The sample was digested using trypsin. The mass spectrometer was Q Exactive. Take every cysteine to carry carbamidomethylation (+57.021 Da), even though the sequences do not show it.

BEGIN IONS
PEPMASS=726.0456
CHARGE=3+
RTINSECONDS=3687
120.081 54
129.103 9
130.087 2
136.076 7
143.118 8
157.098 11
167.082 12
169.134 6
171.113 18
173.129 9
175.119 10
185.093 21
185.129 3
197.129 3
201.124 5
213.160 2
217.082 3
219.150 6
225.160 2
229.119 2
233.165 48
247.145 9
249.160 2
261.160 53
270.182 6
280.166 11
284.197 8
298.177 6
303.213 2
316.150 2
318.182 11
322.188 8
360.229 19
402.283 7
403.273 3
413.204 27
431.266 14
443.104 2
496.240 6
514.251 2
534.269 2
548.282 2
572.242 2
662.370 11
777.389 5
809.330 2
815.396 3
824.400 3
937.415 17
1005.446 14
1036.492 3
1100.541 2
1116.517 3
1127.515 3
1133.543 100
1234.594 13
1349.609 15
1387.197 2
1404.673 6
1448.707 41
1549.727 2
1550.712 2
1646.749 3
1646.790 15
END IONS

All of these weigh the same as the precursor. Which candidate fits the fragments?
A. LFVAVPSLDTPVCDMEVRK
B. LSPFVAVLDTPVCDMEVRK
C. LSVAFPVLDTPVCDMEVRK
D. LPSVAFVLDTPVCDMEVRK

LFVAVPSLDTPVCDMEVRK, labeled A.

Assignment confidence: near certain
Peak identities:
120.081  imm(F)
129.103  y1-H2O
130.087  y1-NH3
143.118  int VA-CO
157.098  int PS-CO
167.082  int PS-H2O
169.134  int VP-CO
171.113  int VA
173.129  int SL-CO
185.093  int PS
197.129  int VP
201.124  int SL
217.082  int DT
219.150  int FV-CO
229.119  int LD
233.165  a2
247.145  int FV
261.160  b2
270.182  int VAV
280.166  int PSL-H2O
298.177  int PSL
303.213  y2
316.150  int SLD
318.182  int FVA
360.229  b3
402.283  y3
403.273  a4
413.204  int PSLD
431.266  b4
514.251  int PSLDT
662.370  y5
777.389  y6
937.415  y7
1036.492  y8
1116.517  y9-NH3
1133.543  y9
1234.594  y10
1349.609  y11
1549.727  y13
1646.790  y14